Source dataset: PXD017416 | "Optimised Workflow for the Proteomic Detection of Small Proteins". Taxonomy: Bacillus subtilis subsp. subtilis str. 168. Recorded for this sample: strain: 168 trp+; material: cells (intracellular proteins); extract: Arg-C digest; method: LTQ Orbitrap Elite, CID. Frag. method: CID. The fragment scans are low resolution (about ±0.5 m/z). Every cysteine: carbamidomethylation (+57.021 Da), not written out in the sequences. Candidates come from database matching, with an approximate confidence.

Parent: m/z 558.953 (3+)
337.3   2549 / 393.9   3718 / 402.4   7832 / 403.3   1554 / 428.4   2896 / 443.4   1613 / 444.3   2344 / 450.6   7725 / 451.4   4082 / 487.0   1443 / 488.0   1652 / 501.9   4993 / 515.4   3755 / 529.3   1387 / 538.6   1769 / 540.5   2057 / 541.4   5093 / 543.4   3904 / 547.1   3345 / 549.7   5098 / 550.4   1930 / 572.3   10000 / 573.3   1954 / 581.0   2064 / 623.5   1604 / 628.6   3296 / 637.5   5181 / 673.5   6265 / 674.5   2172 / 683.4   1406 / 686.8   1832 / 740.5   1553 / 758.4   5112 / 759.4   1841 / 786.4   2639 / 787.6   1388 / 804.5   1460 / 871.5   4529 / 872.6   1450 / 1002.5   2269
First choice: IDREEDIMTGIVQR (99%)
Formula: C69H119N21O25S | Monoisotopic mass: 1673.8407 Da | Share of listed intensity explained: 57% | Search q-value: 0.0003 | Protein: Transcription termination/antitermination protein NusA (nusA, P32727) | Protein's organism: Bacillus subtilis | Precursor neutral mass: 1673.837 Da | Order not shown by the fragments: I1-D6, Q13-R14
Assigned peaks:
337.3 y6²⁺
402.4 y3
403.3 y3 iso1
501.9 b8²⁺
515.4 y4
543.4 b9-H2O²⁺
572.3 y5
573.3 y5 iso1
581.0 b10²⁺
628.6 b11-H2O²⁺
637.5 b11²⁺
673.5 y6
674.5 y6 iso1
686.8 b12²⁺
758.4 b6
759.4 b6 iso1
804.5 y7
871.5 b7
872.6 b7 iso1
1002.5 b8